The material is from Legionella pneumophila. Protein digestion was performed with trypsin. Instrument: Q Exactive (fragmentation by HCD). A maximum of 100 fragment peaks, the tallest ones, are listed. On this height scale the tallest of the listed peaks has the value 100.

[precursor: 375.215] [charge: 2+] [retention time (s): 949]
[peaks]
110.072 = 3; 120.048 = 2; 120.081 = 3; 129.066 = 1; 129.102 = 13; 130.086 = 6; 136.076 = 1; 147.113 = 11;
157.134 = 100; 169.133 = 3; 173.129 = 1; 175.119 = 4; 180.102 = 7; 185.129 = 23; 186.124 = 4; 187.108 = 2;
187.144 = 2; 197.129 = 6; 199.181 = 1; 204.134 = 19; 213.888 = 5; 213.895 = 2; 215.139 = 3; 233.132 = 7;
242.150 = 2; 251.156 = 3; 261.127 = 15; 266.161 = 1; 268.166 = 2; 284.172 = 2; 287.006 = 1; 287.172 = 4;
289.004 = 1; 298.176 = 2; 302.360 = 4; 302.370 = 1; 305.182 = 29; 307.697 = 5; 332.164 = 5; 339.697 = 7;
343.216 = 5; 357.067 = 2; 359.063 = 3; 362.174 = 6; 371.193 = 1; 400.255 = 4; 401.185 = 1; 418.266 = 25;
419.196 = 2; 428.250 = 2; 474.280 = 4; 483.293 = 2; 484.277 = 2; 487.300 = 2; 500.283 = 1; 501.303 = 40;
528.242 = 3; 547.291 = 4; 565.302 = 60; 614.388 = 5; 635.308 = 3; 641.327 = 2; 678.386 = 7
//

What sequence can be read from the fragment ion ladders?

Precursor (2+) at m/z 375.215: neutral mass 748.415 Da.

Reading the y ions from the C-terminus, with water plus a proton (19.018) as the start:
y1 147.113: +128.095 = K
y2 204.134: +57.021 = G
y3 305.182: +101.048 = T
y4 418.266: +113.084 = L/I
y5 565.302: +147.036 = M(+15.99)
y6 678.386: +113.084 = L/I
Step from the last y ion to MH+: 71.04 = A

Take a proton (1.007) as the start and read the b series from the N-terminus:
b2 185.129: +184.122 = perhaps A + L/I (order unknown)
b3 332.164: +147.035 = M(+15.99)

The peptide assignment is ALM(+15.99)LTGK, for which the calculated mass is 748.415 Da. The masses do not tell L from I, so that choice is not read from the ladders.

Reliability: firm, 99%
Peaks accounted for: [(129.102, "y(1)-H2O"), (130.086, "y(1)-NH3"), (147.113, "y(1)"), (157.134, "a(2)"), (185.129, "b(2)"), (186.124, "y(2)-H2O"), (187.108, "y(2)-NH3"), (187.144, "internal LT-CO"), (197.129, "internal LT-H2O"), (204.134, "y(2)"), (215.139, "internal LT"), (233.132, "internal LM(+15.99)-CO"), (261.127, "internal LM(+15.99)"), (268.166, "b(3)-CH4SO"), (287.172, "y(3)-H2O"), (305.182, "y(3)"), (307.697, "y(6)-CH4SO(2+)"), (332.164, "b(3)"), (339.697, "y(6)(2+)"), (343.216, "prec-CH4SO(2+)"), (362.174, "internal M(+15.99)LT"), (400.255, "y(4)-H2O"), (418.266, "y(4)"), (419.196, "internal M(+15.99)LTG"), (501.303, "y(5)-CH4SO"), (547.291, "y(5)-H2O"), (565.302, "y(5)"), (614.388, "y(6)-CH4SO"), (678.386, "y(6)")]